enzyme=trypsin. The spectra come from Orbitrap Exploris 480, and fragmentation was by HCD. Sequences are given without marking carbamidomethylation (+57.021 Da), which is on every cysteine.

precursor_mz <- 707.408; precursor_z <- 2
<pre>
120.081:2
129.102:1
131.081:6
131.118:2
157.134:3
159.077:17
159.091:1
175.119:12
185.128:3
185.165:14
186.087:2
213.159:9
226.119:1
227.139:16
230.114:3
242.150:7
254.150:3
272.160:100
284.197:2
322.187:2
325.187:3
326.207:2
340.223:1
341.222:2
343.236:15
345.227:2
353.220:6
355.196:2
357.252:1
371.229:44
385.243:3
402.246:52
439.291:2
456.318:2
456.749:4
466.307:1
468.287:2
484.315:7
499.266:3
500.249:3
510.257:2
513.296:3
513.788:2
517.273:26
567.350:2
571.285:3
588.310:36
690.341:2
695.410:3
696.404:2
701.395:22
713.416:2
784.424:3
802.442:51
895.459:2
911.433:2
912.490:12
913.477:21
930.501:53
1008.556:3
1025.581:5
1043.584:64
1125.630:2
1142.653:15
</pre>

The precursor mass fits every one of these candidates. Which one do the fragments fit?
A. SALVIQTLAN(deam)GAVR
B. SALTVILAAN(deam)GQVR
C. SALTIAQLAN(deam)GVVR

Which one? A, SALVIQTLAN(deam)GAVR. Matched ions (b and y): 15 for A, 5 for B and 4 for C.

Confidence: near certain, 99%
What each peak is:
175.12  y1
345.23  y3
402.25  y4
517.27  y5
588.31  y6
701.40  y7
802.44  y8
930.50  y9
1043.58  y10
1142.65  y11
159.08  b2
272.16  b3
371.23  b4
484.32  b5
713.42  b7
500.25  y5-17
571.29  y6-17
784.42  y8-18
912.49  y9-18
913.48  y9-17
456.75  y9-18^2
1025.58  y10-18
513.30  y10-18^2
513.79  y10-17^2
1125.63  y11-17
254.15  b3-18
353.22  b4-18
466.31  b5-18
695.41  b7-18
131.08  a2
343.24  a4
456.32  a5
157.13  int. AL-28
185.13  int. AL
185.17  int. LV-28
213.16  int. LV
230.11  int. QT
242.15  int. IQ
284.20  int. ALV